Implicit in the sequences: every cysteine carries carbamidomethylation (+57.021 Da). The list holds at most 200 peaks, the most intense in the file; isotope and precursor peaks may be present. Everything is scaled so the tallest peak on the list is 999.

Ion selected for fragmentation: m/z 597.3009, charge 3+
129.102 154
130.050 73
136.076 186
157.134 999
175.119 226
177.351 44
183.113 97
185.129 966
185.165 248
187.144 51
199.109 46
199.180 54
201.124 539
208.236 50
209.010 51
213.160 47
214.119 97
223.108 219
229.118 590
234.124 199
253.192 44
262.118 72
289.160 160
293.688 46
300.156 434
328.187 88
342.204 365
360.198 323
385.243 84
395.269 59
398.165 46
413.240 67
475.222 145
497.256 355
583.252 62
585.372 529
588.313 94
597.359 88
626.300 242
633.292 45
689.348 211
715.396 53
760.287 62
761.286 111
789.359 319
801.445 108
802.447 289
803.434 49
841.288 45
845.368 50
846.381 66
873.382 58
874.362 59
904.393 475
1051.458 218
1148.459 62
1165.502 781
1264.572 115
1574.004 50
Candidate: IALDLVNFDYEHANR
Estimated confidence: 0.99
Modified residues: none
Calculated monoisotopic mass: 1788.8795 Da
Error: +0.8 ppm
Intensity explained: 73%
Bonds covered: 12 of 14
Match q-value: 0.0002
Precursor neutral mass: 1788.881 Da
Stretches of unproven order: I1-A2, L3-D4
Fragment assignments: 136.076 imm(Y) | 157.134 a2+ | 175.119 y1+ | 185.129 b2+ | 185.165 int. LV-CO | 201.124 int. LD-CO | 213.160 int. LV | 214.119 int. VN | 229.118 int. LD | 234.124 int. NF-CO | 262.118 int. NF | 289.160 y2+ | 300.156 int. ALD | 328.187 int. DLV | 342.204 int. LDL | 360.198 y3+ | 385.243 a4+ | 413.240 b4+ | 497.256 y4+ | 583.252 y9++ | 626.300 y5+ | 789.359 y6+ | 904.393 y7+ | 1051.458 y8+ | 1148.459 y9-NH3+ | 1165.502 y9+ | 1264.572 y10+

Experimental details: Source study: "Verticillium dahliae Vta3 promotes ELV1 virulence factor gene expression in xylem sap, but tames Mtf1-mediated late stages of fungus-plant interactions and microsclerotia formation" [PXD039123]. The sample derives from Verticillium dahliae JR2. Recorded for this sample: strain: JR2; material: mycelium; medium: potato dextrose medium; time: 5 days growth; extract: GFP-Trap pull-down eluate. The proteins had been digested by trypsin. Instrument | Q Exactive HF. Note that fragments of known charge are reported as if singly charged.